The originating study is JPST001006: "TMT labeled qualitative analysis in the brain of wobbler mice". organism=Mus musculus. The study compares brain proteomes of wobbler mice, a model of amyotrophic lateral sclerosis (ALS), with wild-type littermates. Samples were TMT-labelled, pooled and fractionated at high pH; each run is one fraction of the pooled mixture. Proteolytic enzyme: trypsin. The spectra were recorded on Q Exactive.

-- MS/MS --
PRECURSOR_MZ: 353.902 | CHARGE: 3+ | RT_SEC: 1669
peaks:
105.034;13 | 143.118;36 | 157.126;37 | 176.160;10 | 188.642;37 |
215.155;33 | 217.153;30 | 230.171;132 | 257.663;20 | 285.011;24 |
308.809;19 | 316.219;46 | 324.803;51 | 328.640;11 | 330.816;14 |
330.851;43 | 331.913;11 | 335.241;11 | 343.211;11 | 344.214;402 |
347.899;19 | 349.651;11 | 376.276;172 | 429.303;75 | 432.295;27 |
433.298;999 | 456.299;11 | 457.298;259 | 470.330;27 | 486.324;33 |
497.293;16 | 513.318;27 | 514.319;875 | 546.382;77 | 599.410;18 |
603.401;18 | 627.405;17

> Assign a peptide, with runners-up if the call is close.
(tmt)-AVGGLGK(tmt)
Probability: 90%

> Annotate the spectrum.
376.276 [y1] | 188.642 [y1++] | 433.298 [y2] | 217.153 [y2++] | 546.382 [y3] | 603.401 [y4] | 457.298 [b3] | 514.319 [b4] | 627.405 [b5] | 429.303 [a3] | 486.324 [a4] | 599.410 [a5] | 347.899 [parent-H2O+++] | 230.171 [tag ion]

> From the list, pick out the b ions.
b3, b4 and b5.

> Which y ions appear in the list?
y1, y2, y3 and y4.